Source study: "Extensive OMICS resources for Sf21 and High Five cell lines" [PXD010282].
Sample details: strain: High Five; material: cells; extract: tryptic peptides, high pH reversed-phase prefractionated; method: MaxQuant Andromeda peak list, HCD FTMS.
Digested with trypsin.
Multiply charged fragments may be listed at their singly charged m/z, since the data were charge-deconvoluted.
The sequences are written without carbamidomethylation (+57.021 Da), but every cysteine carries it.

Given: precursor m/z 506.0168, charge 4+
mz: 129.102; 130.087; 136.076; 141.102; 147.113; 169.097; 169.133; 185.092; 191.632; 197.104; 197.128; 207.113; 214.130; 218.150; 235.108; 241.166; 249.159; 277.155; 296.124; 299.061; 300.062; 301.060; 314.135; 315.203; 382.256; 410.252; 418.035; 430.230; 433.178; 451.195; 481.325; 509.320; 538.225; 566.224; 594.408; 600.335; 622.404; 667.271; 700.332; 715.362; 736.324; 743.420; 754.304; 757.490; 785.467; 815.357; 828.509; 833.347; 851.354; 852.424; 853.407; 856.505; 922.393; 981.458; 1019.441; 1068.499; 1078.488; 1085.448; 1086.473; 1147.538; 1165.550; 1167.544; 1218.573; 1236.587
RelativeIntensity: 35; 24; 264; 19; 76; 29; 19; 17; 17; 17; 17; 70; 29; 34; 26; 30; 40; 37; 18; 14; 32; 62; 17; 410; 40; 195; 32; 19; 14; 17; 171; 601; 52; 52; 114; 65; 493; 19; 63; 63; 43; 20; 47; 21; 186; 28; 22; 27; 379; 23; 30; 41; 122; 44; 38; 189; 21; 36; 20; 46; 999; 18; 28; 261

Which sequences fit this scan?
GRPVVLYAPSEHDGLDPAK
How sure: very strong, 99%
Next best: none found

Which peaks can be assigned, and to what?
1165.550 (y11) | 509.320 (b5) | 622.404 (b6) | 315.203 (y3) | 136.076 (imm Y) | 1236.587 (y12) | 410.252 (b4) | 1068.499 (y10) | 785.467 (b7) | 481.325 (a5) | 594.408 (a6) | 147.113 (y1) | 207.113 (int. YA-CO) | 600.335 (y6) | 700.332 (y13 2+) | 715.362 (y7) | 566.224 (int. PSEHD) | 1147.538 (y11-H2O) | 981.458 (y9) | 856.505 (b8) | 249.159 (int. LY-CO) | 382.256 (a4) | 277.155 (int. LY) | 129.102 (y1-H2O) | 218.150 (y2) | 169.097 (int. AP) | 214.130 (b2) | 1218.573 (y12-H2O) | 235.108 (int. YA) | 130.087 (y1-NH3) | 852.424 (y8) | 828.509 (a8) | 141.102 (int. AP-CO) | 169.133 (int. PV-CO) | 430.230 (y4) | 296.124 (int. PSE-H2O) | 185.092 (int. PS) | 197.128 (int. PV) | 197.104 (b2-NH3) | 314.135 (int. PSE) | 451.195 (int. PSEH)

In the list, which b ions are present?
b2, b4, b5, b6, b7 and b8.

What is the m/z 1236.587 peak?
m/z: 1236.587 | Ion: y12 | Description: the last 12 residues (APSEHDGLDPAK), charge 1+

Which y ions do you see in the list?
y1, y2, y3, y4, y6, y7, y8, y9, y10, y11, y12 and y13.